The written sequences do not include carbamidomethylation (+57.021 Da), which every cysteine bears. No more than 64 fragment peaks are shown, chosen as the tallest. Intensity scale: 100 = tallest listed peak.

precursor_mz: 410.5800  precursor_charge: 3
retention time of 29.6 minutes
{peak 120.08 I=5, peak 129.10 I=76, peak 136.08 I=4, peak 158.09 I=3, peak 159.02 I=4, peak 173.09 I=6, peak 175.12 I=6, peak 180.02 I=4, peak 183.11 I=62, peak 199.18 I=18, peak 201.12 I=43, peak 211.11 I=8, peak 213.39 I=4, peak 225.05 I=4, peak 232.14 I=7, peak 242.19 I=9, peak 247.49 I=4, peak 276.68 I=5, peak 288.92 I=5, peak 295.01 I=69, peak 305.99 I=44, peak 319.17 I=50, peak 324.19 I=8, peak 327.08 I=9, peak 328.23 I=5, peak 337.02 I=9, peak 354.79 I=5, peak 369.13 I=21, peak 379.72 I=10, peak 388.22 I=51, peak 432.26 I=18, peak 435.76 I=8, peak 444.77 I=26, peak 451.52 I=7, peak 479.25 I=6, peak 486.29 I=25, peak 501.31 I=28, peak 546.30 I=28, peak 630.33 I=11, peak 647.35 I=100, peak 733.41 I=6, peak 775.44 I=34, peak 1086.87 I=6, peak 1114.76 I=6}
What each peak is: 175.12: y(1)+ | 232.14: y(2)+ | 319.17: y(3)+ | 432.26: y(4)+ | 546.30: y(5)+ | 647.35: y(6)+ | 775.44: y(7)+ | 388.22: y(7)++ | 444.77: y(8)++ | 501.31: y(9)++ | 158.09: y(1)-NH3+ | 630.33: y(6)-NH3+ | 379.72: y(7)-NH3++ | 435.76: y(8)-H2O++ | 211.11: b(2)-H2O+ | 324.19: b(3)-H2O+ | 201.12: a(2)+ | 242.19: internal LK
Ranking:
#1 EVLLKTNLSGR 99%
Mods: none | Chemical formula: C53H96N16O17 | Calculated monoisotopic mass: 1228.7139 Da | Precursor error: +3.4 ppm | Explained intensity: 52% | Cleavages seen: 9 of 10 | Species: Homo sapiens | Neutral mass: 1228.718 Da | Stretches of unproven order: E1-V2

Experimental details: Sampled organism(s): Homo sapiens. The digest was prepared with trypsin. These are HCD spectra.